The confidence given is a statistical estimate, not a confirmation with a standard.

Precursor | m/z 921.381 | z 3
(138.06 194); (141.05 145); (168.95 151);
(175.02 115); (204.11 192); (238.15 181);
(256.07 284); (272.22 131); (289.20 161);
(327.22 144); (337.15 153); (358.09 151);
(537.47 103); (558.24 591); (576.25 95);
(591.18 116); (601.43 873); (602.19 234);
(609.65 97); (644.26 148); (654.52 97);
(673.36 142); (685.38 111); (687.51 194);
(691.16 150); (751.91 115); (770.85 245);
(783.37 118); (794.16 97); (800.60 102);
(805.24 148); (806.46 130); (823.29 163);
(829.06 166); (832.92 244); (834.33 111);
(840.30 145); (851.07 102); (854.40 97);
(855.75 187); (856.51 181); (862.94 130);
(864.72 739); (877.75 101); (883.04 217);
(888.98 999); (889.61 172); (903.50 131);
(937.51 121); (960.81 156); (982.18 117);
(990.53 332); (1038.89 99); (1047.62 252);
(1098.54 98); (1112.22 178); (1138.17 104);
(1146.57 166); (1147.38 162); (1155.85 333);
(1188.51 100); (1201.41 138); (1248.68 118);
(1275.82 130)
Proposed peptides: unknown

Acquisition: Taxonomy: Mus musculus. The instrument in this experiment was Orbitrap Fusion Lumos. Fragment tolerance: 0.5 m/z.